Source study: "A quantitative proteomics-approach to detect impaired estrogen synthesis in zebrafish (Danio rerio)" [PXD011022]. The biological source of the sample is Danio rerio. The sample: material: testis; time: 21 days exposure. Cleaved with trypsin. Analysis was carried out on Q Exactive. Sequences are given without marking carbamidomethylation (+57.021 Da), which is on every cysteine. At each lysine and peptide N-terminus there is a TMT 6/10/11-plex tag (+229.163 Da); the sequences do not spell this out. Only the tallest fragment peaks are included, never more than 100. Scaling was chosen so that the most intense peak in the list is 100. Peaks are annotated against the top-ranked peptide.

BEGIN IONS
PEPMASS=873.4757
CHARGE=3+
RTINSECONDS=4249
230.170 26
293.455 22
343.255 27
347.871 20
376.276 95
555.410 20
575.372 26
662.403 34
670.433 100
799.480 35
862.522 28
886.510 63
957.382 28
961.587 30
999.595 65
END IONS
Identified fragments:
ion	m/z
y_1+	376.276
y_3+	575.372
y_4+	662.403
y_6+	862.522
y_7+	961.587
b_1+	343.255
b_3+	555.410
b_4+	670.433
b_5+	799.480
b_6+	886.510
b_7+	999.595
intact tag	230.170
Sequence: LIVDESINEDNSVVSLSQAK
Probability correct: 99%
Modified residues: only the fixed ones
Elemental formula: C107[13C]8H194N26[15N]2O40
Monoisotopic mass: 2617.4216 Da
Matched intensity: 89%
Bond coverage: 11 of 19
Organism: Danio rerio
Neutral mass: 2617.405 Da